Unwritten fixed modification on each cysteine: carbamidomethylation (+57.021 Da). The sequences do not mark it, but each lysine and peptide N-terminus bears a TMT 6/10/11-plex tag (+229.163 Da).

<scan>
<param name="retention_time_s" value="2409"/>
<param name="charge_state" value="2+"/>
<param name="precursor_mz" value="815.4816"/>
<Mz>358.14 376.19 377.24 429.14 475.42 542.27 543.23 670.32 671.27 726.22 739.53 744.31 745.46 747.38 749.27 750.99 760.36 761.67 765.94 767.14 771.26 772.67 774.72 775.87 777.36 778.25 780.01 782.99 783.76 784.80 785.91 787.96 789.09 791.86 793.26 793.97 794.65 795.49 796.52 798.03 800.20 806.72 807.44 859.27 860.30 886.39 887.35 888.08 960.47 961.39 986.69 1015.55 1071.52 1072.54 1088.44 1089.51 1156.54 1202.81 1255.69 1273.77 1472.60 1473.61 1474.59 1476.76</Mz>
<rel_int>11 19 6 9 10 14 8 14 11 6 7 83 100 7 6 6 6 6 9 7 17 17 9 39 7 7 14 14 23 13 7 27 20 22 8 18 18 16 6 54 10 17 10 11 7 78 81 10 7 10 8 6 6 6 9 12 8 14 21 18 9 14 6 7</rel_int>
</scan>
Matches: {"QALQTDPTAVK": "99%"}
Modifications: only the fixed ones
Formula: C66[13C]8H126N16[15N]2O22
Monoisotopic mass: 1628.9503 Da
Neutral mass: 1628.949 Da
Order not fixed by the main ion series: P7-A9
Peak annotations: [(376.19, "y1+"), (475.42, "y2+"), (744.31, "y5+"), (960.47, "y7+"), (1088.44, "y8+"), (358.14, "b1+"), (429.14, "b2+"), (542.27, "b3+"), (670.32, "b4+"), (771.26, "b5+"), (886.39, "b6+"), (1071.52, "y8-NH3+"), (1255.69, "y10-NH3+"), (806.72, "parent-H2O++"), (377.24, "y1+ iso1")]

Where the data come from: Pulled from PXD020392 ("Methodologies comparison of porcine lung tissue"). Source organism: Sus scrofa domesticus. Experimental condition: material: lung tissue; tmt mix: control and hydrogen sulfide inhalation lung samples; fraction: fraction 4. Protease: trypsin. For these measurements the instrument was Orbitrap Fusion Lumos and fragmentation was done by CID. Low-resolution MS/MS; allow 0.5 m/z on fragment masses.